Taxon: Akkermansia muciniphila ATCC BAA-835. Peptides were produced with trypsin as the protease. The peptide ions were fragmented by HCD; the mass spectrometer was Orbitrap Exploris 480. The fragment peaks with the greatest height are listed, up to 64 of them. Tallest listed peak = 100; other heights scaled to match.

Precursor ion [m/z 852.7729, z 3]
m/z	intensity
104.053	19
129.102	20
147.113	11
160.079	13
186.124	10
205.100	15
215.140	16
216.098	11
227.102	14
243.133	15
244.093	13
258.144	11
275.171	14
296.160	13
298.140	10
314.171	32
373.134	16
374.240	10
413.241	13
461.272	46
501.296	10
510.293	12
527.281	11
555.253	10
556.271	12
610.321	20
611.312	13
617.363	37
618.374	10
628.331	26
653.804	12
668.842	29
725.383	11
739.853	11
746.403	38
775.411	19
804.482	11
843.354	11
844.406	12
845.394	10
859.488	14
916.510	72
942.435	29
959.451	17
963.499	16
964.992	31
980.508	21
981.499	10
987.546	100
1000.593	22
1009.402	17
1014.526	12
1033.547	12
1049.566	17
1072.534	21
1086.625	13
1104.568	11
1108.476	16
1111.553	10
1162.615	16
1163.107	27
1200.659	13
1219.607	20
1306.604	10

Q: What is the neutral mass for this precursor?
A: By the relation M = (m/z − 1.00728) × 3, M is 2555.297 Da.

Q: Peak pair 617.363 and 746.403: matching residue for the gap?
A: Here the gap is 129.040, a match for glutamate (E) with its residue mass of 129.043.

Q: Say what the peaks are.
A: 147.113 -> y1 +K; 275.171 -> y2 +Q; 374.240 -> y3 +V; 461.272 -> y4 +S; 617.363 -> y6 +GV; 746.403 -> y7 +E; 859.488 -> y8 +L; 916.510 -> y9 +G; 987.546 -> y10 +A; 1086.625 -> y11 +V; 1200.659 -> y12 +N; 964.992 -> y20^2; 1072.534 -> y22^2 +NT; 243.133 -> b2 +EI; 314.171 -> b3 +A; 413.241 -> b4 +V; 527.281 -> b5 +N; 628.331 -> b6 +T; 725.383 -> b7 +P; 980.508 -> b10 +PSA; 1111.553 -> b11 +M; 129.102 -> y1-H2O; 258.144 -> y2-NH3; 296.160 -> b3-H2O; 610.321 -> b6-H2O; 215.140 -> a2; 216.098 -> internal NT; 104.053 -> immonium M

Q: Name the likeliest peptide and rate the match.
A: EIAVNTPPSAMASSNVAGLEGVSVQK (very likely)

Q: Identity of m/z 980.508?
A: The ion observed at m/z 980.508 is b10. It represents the first 10 residues (EIAVNTPPSA), charge 1+.

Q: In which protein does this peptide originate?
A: Hyalurononglucosaminidase (Amuc_0052, B2ULA9), residues 714 to 739.